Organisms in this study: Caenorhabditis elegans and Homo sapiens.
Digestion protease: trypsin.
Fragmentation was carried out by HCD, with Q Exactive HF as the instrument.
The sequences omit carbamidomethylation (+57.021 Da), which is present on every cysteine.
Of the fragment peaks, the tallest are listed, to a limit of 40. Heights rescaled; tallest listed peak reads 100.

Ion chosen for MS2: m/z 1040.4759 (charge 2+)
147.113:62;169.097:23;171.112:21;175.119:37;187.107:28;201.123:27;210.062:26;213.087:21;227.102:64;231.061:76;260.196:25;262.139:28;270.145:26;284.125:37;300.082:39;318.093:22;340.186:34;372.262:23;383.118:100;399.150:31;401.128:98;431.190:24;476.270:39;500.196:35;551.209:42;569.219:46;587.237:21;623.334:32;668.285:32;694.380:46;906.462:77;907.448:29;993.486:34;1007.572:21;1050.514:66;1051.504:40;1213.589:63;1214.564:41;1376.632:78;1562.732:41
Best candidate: DDSTVSVYYGSPDAFTLDK (confidence 0.99)
Elemental formula: C92H134N20O35; Monoisotopic mass: 2078.9320 Da; Precursor mass error: +2.5 ppm; Matched intensity: 58%; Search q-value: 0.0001
Assigned peaks: y1 (147.113) | VS-H2O internal (169.097) | VS internal (187.107) | TV internal (201.123) | PD internal (213.087) | b2 (231.061) | y2 (262.139) | PDA internal (284.125) | b3-H2O (300.082) | b3 (318.093) | b4-H2O (401.128) | PDAF internal (431.190) | y4 (476.270) | b5-H2O (500.196) | b6-H2O (587.237) | y5 (623.334) | y6 (694.380) | y8 (906.462) | y9 (993.486) | y10 (1050.514) | y12 (1376.632) | y14 (1562.732)